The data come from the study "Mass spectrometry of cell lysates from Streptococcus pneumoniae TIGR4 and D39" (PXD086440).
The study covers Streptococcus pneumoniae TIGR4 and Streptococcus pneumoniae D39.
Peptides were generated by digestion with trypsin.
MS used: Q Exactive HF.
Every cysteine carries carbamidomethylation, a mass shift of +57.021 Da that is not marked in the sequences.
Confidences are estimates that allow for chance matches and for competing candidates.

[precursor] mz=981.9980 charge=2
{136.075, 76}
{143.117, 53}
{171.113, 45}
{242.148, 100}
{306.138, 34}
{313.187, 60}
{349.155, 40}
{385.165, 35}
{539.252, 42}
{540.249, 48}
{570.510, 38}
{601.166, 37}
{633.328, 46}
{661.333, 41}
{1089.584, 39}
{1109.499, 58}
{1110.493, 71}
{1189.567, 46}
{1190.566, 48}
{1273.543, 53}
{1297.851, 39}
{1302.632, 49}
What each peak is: 633.328: y5, 1189.567: y10, 171.113: b2, 242.148: b3, 313.187: b4, 661.333: b7, 143.117: a2, 136.075: immonium Y, 1190.566: y10 M+1
Rank 1: AVAAYNALTAQQQTQQEK - 90%
Molecular formula: C83H135N25O30 | Intensity explained: 47% | Protein match: Cell wall surface anchor family protein (SP_0463, A0A0H2UNM7) | Position in protein: 503-520 | Taxon: Streptococcus pneumoniae | Precursor neutral mass: 1961.981 Da | Residues the ladder does not order: A1-V2, Y5-A7, T9-Q13, T14-K18